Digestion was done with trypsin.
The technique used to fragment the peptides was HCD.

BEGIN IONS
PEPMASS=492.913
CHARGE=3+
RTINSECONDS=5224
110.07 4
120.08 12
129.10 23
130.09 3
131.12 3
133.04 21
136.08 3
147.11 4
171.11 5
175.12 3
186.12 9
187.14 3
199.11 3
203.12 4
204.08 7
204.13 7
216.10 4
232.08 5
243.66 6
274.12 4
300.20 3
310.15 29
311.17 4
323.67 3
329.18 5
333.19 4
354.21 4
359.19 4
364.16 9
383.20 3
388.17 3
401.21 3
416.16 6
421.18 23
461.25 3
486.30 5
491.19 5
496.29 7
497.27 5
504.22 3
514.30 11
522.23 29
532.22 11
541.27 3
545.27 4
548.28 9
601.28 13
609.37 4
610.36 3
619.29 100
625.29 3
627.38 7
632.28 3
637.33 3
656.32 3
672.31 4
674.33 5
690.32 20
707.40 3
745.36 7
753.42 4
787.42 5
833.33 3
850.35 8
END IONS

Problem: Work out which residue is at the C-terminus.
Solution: K, that is, lysine.

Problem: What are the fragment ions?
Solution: y(1)-H2O 129.10 | y(1)-NH3 130.09 | imm C(cam) 133.04 | y(1) 147.11 | internal PT-CO 171.11 | b(2) 186.12 | internal PT 199.11 | internal C[Carbamidomethyl]A-CO 204.08 | y(2) 204.13 | internal NT 216.10 | internal C[Carbamidomethyl]A 232.08 | internal IC[Carbamidomethyl] 274.12 | y(6)++ 310.15 | internal NTI-H2O 311.17 | internal NTI 329.18 | y(3) 364.16 | b(4)-H2O 383.20 | b(4) 401.21 | internal PTGC[Carbamidomethyl] 416.16 | y(4) 421.18 | a(5) 486.30 | b(5)-H2O 496.29 | b(5)-NH3 497.27 | y(5)-H2O 504.22 | b(5) 514.30 | y(5) 522.23 | b(11)-H2O++ 548.28 | y(6)-H2O 601.28 | b(6)-H2O 609.37 | b(6)-NH3 610.36 | y(6) 619.29 | b(6) 627.38 | y(7)-H2O 672.31 | y(7) 690.32 | b(7) 787.42 | y(8)-NH3 833.33 | y(8) 850.35

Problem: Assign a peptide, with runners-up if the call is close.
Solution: GKNTIIC[Carbamidomethyl]APTGC[Carbamidomethyl]GK, probability 99%